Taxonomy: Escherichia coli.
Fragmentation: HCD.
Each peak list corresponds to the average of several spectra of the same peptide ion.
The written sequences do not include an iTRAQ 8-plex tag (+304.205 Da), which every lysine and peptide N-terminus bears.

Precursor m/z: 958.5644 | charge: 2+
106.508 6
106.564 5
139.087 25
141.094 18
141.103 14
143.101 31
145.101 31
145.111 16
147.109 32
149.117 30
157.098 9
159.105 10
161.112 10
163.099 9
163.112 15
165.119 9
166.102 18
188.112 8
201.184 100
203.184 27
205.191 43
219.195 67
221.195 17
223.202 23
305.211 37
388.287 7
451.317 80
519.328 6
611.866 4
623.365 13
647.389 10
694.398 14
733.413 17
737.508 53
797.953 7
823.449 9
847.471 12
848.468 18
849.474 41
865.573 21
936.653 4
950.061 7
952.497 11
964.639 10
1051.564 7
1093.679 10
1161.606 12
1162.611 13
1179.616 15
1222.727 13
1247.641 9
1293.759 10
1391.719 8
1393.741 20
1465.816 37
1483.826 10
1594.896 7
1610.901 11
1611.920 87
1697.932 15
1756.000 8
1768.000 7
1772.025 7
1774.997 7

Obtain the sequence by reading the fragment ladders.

In neutral form, the 2+ precursor at m/z 958.5644 has a mass of 1915.114 Da.

With water plus a proton (19.018) as the starting point, the y ladder from the C-terminus reads:
y1 451.317: +432.299 = K(+304.21)
y3 623.365: +172.048 = a gap that may be D + G (this step gives no order)
y4 694.398: +71.033 = A
y5 823.449: +129.051 = E
y6 952.497: +129.048 = E
y7 1051.564: +99.067 = V
y8 1179.616: +128.052 = Q
Intact peptide (MH+) less the final y ion: 736.51 = K(+304.21) with the terminal +304.21

Here is the b series, read from the N-terminus and starting from a proton (1.007):
b1 737.508: +736.501 = K(+304.21) with the terminal +304.21
b2 865.573: +128.065 = Q
b3 964.639: +99.066 = V
b4 1093.679: +129.040 = E
b5 1222.727: +129.048 = E
b6 1293.759: +71.032 = A
b8 1465.816: +172.057 = a gap that may be D + G (this step gives no order)
Interval from the last b ion to the full peptide (MH+ less H2O): 432.29 = K(+304.21)

Partial sequence: KQVEEA{172.057}K.

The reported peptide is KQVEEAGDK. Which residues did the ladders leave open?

- GD: calculated 172.048, observed 172.057
The peptide's calculated mass is 1915.114 Da.

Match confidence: very high, 99%
Peak labels: 305.211 cleaved tag; 451.317 y(1); 611.866 b(5)²⁺; 623.365 y(3); 647.389 b(6)²⁺; 694.398 y(4); 733.413 b(8)²⁺; 737.508 b(1); 823.449 y(5); 865.573 b(2); 936.653 a(3); 950.061 precursor-NH3²⁺; 952.497 y(6); 964.639 b(3); 1051.564 y(7); 1093.679 b(4); 1161.606 y(8)-H2O; 1162.611 y(8)-NH3; 1179.616 y(8); 1222.727 b(5); 1293.759 b(6); 1465.816 b(8)